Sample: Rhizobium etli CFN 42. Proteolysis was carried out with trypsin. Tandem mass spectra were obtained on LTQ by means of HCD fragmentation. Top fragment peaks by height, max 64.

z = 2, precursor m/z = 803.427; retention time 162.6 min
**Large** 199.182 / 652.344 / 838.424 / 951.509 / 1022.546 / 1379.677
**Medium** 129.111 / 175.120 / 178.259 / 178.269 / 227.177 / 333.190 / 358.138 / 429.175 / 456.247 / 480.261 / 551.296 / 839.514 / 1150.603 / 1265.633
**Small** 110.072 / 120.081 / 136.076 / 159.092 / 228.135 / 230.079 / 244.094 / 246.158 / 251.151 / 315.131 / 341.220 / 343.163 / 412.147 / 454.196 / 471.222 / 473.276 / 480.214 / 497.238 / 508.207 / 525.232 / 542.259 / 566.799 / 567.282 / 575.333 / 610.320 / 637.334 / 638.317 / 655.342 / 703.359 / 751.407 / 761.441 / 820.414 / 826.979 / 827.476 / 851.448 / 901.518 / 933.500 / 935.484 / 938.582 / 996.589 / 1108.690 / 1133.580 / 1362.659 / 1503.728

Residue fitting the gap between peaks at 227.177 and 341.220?
The gap comes to 114.043. The residue that fits is asparagine (N), residue mass 114.043.

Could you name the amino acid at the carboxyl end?
R, that is, arginine.

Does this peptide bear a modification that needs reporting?
Negative.

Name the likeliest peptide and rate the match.
LLNDQALWTAFSAR
Match probability: 99%

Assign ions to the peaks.
120.081 imm F, 159.092 imm W, 175.120 y_1, 199.182 a_2, 227.177 b_2, 228.135 internal-LN, 230.079 internal-ND, 244.094 internal-DQ, 246.158 y_2, 315.131 internal-DQA, 333.190 y_3, 341.220 b_3, 343.163 internal-LND, 358.138 internal-NDQ, 429.175 internal-NDQA, 456.247 b_4, 471.222 internal-LNDQ, 480.261 y_4, 551.296 y_5, 566.799 y_10-H2O++, 567.282 b_5-NH3, 637.334 b_6-H2O, 638.317 b_6-NH3, 652.344 y_6, 655.342 b_6, 751.407 b_7-NH3, 820.414 y_7-H2O, 838.424 y_7, 933.500 y_8-H2O, 951.509 y_8, 1022.546 y_9, 1133.580 y_10-NH3, 1150.603 y_10, 1265.633 y_11, 1362.659 y_12-NH3, 1379.677 y_12